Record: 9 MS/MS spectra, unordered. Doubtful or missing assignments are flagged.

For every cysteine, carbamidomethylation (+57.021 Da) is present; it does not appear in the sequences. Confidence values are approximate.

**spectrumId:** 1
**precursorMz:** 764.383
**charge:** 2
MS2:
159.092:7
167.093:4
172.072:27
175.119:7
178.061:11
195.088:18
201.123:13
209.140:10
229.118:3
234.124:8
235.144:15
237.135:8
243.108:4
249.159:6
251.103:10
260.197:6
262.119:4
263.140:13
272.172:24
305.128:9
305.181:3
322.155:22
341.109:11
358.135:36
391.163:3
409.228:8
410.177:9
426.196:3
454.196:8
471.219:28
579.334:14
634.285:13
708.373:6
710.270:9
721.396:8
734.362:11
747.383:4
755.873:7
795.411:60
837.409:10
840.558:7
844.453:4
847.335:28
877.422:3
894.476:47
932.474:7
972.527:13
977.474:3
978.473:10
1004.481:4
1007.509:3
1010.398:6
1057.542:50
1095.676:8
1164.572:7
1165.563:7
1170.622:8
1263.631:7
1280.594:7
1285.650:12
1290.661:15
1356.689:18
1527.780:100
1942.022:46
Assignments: none
Leading candidate: unassigned

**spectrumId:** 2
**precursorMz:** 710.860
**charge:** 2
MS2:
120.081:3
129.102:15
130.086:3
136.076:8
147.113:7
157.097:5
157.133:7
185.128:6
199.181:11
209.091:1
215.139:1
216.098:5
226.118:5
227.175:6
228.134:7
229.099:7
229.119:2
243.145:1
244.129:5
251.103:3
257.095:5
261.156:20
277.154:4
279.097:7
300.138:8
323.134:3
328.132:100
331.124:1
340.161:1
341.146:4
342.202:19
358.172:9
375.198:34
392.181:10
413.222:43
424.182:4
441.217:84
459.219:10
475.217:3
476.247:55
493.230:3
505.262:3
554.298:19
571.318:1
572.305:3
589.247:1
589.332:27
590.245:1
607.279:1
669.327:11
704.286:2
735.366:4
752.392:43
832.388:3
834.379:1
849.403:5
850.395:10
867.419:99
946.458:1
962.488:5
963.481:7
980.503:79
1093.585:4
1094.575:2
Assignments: none
Leading candidate: unknown

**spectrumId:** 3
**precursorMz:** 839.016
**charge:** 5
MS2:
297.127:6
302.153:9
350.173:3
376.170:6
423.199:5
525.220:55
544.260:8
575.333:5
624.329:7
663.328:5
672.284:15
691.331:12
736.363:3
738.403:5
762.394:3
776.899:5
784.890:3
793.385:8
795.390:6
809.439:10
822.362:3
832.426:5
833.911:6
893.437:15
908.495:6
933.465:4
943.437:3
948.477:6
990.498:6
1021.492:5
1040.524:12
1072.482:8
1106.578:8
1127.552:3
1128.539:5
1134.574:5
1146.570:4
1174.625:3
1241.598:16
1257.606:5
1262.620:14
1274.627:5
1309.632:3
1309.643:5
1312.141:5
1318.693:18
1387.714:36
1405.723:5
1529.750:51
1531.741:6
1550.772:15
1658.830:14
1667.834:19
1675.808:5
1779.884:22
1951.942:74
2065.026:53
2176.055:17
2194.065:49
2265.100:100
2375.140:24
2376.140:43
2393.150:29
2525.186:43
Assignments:
y5	575.333
y6 +Y	738.403
y7 +A	809.439
y8 +V	908.495
y10 +HE	1174.625
y13 +PEE	1529.750
y14^2 +H	833.911
y15 +L	1779.884
y17 +GD	1951.942
y18 +L	2065.026
y19 +E	2194.065
y20 +A	2265.100
y21 +Q	2393.150
y22^2 +M	1262.620
y23^2 +V	1312.141
b9	1021.492
b10 +L	1134.574
b11^2 +L	624.329
b12 +A	1318.693
b13 +S	1405.723
b14^2 +Y	784.890
b15 +V	1667.834
y19-H2O	2176.055
y21-H2O	2375.140
y21-NH3	2376.140
b7-H2O	795.390
b13-H2O	1387.714
b14-H2O	1550.772
b18-H2O^2	990.498
a10	1106.578
internal-SYV	350.173
internal-GDLH	423.199
Leading candidate: IQCSNPIHALLASYVMQAELGDLHPEEHEVAYLSDLK - 99%
PTMs: only the fixed ones
Calculated mass: 4190.0453 Da
Backbone bonds with an ion: 20 of 36
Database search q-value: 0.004

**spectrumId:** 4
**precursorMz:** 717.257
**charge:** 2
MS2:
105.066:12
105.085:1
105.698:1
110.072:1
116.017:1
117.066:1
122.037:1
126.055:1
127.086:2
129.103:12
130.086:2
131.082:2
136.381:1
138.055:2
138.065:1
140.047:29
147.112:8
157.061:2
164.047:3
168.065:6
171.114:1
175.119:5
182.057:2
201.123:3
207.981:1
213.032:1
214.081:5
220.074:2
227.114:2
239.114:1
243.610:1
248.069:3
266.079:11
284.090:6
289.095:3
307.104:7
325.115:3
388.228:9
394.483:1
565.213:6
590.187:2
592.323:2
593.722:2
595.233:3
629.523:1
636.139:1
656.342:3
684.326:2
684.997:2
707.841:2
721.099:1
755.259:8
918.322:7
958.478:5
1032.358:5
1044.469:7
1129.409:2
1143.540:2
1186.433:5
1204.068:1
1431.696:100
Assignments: none
Leading candidate: unknown

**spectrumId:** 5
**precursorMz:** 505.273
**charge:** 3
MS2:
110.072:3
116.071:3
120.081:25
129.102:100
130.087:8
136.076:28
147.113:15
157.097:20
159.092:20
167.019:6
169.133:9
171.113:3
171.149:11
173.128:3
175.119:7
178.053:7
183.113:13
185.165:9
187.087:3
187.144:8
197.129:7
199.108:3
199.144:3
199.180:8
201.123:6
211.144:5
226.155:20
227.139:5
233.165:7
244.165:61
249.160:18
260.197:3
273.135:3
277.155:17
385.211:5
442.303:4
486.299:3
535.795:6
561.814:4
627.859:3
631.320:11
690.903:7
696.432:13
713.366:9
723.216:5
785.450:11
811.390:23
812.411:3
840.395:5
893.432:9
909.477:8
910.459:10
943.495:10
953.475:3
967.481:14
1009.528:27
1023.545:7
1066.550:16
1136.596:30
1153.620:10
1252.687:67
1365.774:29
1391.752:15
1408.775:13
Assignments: none
Leading candidate: none found

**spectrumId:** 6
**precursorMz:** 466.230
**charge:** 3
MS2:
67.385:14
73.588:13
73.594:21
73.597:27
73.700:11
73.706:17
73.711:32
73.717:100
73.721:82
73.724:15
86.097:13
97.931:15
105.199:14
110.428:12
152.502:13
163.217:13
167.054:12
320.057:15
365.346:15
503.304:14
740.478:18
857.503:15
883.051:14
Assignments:
y4	503.304
Leading candidate: ADPQCPQPATRR - 60%

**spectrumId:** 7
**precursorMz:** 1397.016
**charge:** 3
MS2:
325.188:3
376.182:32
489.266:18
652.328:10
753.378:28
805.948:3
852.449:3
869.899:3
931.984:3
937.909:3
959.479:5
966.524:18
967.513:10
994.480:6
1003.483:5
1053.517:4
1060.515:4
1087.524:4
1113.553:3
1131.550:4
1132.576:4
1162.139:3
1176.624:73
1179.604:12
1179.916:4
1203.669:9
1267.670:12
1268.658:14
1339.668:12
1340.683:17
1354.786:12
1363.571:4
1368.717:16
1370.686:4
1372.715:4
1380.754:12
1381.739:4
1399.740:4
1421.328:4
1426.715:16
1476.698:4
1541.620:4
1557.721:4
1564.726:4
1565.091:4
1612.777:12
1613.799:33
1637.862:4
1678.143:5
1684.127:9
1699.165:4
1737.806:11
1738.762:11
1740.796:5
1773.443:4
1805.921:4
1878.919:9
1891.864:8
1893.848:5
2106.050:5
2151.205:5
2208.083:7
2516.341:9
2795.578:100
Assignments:
y4	376.182
y5 +I	489.266
y6 +Y	652.328
y7 +T	753.378
y8 +V	852.449
y11 +PIN	1176.624
y13 +SY	1426.715
y15 +GE	1612.777
b9	959.479
b10 +T	1060.515
b11 +A	1131.550
b17	1891.864
b11-H2O	1113.553
internal-PIN	325.188
Leading candidate: NQSTSVDKVTAEQTSWELVCSLLGESYPINVTYIGDGK - 90%
PTMs: only the fixed ones
Calculated mass: 4188.0209 Da
Backbone bonds with an ion: 12 of 37
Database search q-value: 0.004

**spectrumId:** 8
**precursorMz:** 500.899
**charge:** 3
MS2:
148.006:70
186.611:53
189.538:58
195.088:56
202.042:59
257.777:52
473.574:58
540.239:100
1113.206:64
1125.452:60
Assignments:
y9^2	540.239
b2 +GH	195.088
Leading candidate: GHNIPCTHHGTNR - 30%

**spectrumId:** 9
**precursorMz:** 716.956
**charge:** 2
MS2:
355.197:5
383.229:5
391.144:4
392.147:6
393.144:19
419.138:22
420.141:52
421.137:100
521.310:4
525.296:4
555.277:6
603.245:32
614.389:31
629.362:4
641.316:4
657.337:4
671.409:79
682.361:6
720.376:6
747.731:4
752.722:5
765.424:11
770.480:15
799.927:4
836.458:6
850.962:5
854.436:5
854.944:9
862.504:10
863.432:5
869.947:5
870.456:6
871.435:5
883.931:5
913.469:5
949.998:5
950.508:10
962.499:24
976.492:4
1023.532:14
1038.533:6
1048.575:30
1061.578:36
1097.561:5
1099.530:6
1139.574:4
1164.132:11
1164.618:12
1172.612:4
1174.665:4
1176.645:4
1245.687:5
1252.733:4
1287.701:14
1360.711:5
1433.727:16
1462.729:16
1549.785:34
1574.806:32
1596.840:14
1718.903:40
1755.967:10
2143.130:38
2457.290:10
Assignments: none
Leading candidate: not identified

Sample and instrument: The sample originates from Nematostella vectensis. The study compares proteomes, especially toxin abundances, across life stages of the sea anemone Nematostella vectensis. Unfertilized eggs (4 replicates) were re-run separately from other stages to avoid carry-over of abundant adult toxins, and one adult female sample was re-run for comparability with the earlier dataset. Peptides were generated by digestion with trypsin. Instrument of acquisition: Q Exactive. Peaks come from MaxQuant's processed lists, in which most multiply charged fragments are given as 1+.